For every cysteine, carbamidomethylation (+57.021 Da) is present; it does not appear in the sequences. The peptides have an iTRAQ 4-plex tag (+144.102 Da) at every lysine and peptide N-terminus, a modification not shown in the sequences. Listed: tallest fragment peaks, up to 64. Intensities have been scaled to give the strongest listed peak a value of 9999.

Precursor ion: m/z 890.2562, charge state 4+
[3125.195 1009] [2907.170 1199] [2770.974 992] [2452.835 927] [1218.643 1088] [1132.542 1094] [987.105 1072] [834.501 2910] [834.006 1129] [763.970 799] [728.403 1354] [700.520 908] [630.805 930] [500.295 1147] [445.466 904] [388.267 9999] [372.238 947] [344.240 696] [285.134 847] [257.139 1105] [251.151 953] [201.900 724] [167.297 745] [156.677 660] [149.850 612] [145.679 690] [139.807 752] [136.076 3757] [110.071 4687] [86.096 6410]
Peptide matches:
1. NLQLDYVDLYLIHFPVSVKPGEEVIPK (prob. 60%)
Fragment annotation: 388.27 = y2 | 86.10 = immonium L/I | 110.07 = immonium H | 136.08 = immonium Y | 728.40 = b5 | 500.30 = b3 | 834.01 = y13²⁺ | 257.14 = int(HF-CO) | 1218.64 = b9 | 251.15 = int(IH) | 372.24 = b2 | 285.13 = int(HF) | 344.24 = a2

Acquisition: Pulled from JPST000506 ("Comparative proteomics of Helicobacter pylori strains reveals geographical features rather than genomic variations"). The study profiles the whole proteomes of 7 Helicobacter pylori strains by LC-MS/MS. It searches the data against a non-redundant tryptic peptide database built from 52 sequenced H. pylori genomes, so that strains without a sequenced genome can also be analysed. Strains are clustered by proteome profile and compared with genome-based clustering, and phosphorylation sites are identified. Recorded for this sample: organism: Helicobacter pylori. Proteins were cut into peptides with trypsin.